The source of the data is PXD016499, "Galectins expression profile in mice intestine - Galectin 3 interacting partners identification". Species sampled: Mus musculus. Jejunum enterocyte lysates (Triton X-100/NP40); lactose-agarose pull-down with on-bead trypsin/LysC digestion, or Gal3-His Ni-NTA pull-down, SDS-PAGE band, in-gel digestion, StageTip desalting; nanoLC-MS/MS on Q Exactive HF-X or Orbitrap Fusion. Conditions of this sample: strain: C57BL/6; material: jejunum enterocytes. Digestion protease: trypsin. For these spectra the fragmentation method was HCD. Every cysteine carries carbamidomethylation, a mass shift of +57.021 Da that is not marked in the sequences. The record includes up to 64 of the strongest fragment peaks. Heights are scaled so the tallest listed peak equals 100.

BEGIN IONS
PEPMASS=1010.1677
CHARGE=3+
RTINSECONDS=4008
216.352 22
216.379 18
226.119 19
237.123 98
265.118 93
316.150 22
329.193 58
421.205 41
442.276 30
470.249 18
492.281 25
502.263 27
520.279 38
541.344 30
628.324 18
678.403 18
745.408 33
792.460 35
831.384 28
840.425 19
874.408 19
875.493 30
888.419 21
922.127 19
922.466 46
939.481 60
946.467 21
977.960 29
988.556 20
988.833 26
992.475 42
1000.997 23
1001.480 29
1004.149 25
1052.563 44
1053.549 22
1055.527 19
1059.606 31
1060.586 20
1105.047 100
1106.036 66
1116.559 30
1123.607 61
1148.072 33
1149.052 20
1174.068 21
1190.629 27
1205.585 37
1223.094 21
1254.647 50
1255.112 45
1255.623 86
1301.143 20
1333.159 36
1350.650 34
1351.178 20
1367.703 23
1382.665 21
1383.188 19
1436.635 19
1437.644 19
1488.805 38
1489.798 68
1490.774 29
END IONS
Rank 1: TYVGVVDGEKEGDSPQLMAIM[+15.9949]NHVLGPR
ID confidence: 99%
Modified residues: oxidation on M21
Molecular formula: C130H210N36O43S2
Calculated mass: 3027.4794 Da
Bonds covered: 18 of 27
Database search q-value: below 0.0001
Protein match: Villin-1 (Vil1, Q62468)
Residues: 206-233
Neutral mass: 3027.481 Da
Order taken from the database: T1-Y2, G8-D13, P15-Q16, G26-R28
Labelled peaks: 329.19 y3, 442.28 y4, 541.34 y5, 678.40 y6, 792.46 y7, 939.48 y8, 470.25 y8^2, 1052.56 y9, 1123.61 y10, 1254.65 y11, 1367.70 y12, 840.43 y15^2, 1148.07 y21^2, 1205.59 y22^2, 1255.11 y23^2, 1333.16 y25^2, 1382.67 y26^2, 922.13 y26^3, 265.12 b2, 421.21 b4, 520.28 b5, 1436.64 b14, 831.38 b16^2, 1350.65 b25^2, 922.47 y8-NH3, 1059.61 y10-CH4SO, 502.26 b5-H2O, 237.12 a2, 492.28 a5, 988.83 precursor-CH4SO^3, 1004.15 precursor-H2O^3, 226.12 int PQ, 1255.62 y23^2+i, 1437.64 b14+i